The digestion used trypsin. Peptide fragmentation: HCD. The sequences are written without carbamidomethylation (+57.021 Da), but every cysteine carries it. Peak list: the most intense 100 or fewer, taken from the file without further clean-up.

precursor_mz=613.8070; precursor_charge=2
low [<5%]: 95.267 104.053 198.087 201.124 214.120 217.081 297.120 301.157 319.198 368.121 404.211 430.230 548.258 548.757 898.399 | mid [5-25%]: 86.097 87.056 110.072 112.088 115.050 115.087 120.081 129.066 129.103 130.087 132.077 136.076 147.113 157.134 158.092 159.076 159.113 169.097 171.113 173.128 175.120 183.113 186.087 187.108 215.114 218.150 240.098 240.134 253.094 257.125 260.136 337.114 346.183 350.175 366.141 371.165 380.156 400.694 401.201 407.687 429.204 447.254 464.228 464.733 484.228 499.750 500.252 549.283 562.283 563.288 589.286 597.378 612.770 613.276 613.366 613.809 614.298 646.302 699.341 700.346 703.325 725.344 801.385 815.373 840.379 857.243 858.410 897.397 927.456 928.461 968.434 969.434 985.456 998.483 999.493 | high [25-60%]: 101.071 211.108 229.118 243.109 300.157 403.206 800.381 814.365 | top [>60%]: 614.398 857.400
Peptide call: [Acetyl]-SVAIDHDQTAK (prob. 99%)
Chemical formula: C51H83N15O20; Theoretical neutral mass: 1225.5939 Da; Precursor mass error: +4.5 ppm; Explained intensity: 36%; Cleavages seen: 10 of 10
Matched peaks:
147.113	y1
218.150	y2
319.198	y3
447.254	y4
562.283	y5
699.341	y6
350.175	y6++
814.365	y7
407.687	y7++
927.456	y8
464.228	y8++
998.483	y9
499.750	y9++
549.283	y10++
229.118	b2
300.157	b3
129.103	y1-H2O
130.087	y1-NH3
430.230	y4-NH3
211.108	b2-H2O
201.124	a2
368.121	DHD internal
86.097	L/I immonium
101.071	Q immonium
110.072	H immonium
301.157	b3 13C
464.733	y8++ 13C
500.252	y9++ 13C
563.288	y5 13C
700.346	y6 13C
815.373	y7 13C
928.461	y8 13C
999.493	y9 13C
Likely interfering peptide: GGQQGPGGWGGGGR (2+), giving b2 115.050, y1 175.120, b3 243.109, y4 346.183, b4 371.165, y5 403.206, y6 589.286, y7 646.302, y8 703.325, y9 800.381, y10 857.400, y11 985.456